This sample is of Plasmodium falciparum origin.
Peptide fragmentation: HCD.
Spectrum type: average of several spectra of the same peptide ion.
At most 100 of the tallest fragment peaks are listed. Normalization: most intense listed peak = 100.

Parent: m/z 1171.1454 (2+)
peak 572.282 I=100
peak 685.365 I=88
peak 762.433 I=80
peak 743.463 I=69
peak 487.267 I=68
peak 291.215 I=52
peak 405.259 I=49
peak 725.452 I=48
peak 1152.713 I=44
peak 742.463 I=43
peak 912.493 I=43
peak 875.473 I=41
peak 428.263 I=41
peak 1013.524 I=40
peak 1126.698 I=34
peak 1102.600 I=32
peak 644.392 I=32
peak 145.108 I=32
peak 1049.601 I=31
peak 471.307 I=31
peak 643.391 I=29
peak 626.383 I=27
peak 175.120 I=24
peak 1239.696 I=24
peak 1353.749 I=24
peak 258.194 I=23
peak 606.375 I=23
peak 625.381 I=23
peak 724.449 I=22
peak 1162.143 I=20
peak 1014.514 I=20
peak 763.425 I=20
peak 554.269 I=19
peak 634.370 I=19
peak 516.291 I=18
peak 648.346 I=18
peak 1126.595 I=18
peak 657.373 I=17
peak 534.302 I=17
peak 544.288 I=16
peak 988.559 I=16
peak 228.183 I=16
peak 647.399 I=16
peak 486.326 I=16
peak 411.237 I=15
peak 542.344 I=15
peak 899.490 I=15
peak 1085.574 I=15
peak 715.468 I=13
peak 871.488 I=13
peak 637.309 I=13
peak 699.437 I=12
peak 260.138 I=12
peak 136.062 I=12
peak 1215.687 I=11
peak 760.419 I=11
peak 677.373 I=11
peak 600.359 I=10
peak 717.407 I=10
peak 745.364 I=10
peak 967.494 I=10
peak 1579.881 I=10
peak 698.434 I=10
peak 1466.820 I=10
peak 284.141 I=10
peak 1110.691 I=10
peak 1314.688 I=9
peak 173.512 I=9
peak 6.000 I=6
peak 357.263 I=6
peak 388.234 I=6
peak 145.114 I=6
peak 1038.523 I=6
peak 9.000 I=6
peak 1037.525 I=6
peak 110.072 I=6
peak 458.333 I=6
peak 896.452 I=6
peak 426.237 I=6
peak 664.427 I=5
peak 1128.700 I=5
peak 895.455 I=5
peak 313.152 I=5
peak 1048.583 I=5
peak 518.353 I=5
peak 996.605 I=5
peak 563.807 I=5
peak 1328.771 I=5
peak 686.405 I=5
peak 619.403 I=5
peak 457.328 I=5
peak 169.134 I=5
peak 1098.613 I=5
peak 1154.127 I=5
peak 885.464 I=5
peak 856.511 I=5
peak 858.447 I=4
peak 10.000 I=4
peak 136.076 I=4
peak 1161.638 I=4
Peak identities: y1 (291.215) | y2 (405.259) | y3 (534.302) | y4 (648.346) | y6 (875.473) | y7 (988.559) | y8 (1102.600) | y9 (1215.687) | y10 (1328.771) | y15(2+) (1048.583) | b2 (518.353) | b3 (647.399) | b4 (762.433) | b5 (899.490) | b6 (1013.524) | b8 (1239.696) | b9 (1353.749) | b9(2+) (677.373) | b10 (1466.820) | y2-NH3 (388.234) | y3-H2O (516.291) | y5-NH3 (745.364) | y6-NH3 (858.447) | y8-NH3 (1085.574) | a3 (619.403) | a5 (871.488) | precursor-H2O(2+) (1162.143) | imm. H (110.072) | cleaved tag (145.108) | b4 iso1 (763.425) | b6 iso1 (1014.514)
Candidates:
1. (itraq4)-TK(itraq4)EDHNLINILNNENK(itraq4) (prob. 99%)
PTMs: an iTRAQ 4-plex tag on the N-terminus, an iTRAQ 4-plex tag on K2 and an iTRAQ 4-plex tag on K16; Calculated mass: 2340.2763 Da; Bonds covered: 14 of 15